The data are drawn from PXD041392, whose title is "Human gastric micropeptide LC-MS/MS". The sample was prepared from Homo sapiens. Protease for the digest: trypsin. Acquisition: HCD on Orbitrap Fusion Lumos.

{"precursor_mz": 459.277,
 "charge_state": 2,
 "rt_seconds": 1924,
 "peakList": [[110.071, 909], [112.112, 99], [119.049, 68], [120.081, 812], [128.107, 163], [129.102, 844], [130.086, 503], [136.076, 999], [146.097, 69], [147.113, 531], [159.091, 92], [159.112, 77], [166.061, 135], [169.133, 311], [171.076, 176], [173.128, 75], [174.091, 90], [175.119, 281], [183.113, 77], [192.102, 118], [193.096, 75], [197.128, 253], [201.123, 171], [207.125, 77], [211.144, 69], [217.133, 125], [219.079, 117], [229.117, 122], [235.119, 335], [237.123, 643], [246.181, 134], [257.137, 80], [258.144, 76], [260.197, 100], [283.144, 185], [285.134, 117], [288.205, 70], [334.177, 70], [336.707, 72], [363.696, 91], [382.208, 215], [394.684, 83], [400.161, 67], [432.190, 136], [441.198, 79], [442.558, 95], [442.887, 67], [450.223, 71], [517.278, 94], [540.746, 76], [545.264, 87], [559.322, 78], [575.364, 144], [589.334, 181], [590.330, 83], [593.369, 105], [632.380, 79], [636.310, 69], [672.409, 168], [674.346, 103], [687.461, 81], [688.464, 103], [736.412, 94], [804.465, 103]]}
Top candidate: [Delta:H(2)C(2)]-IGQGYLIK, probable, 85%
Calculated mass: 916.5382 Da
Bonds covered: 5 of 7
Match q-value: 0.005
Organism: Homo sapiens
Order taken from the database: I1-G2, Y5-L6
Peak identities: y1 +K at 147.113, y2 +I at 260.197, y5 +GYL at 593.369, b2 +[Delta:H(2)C(2)]-IG at 197.128, b4 +QG at 382.208, y1-18 at 129.102, y1-17 at 130.086, a1 at 112.112, a2 at 169.133, internal-GYL at 334.177, imm(Y) at 136.076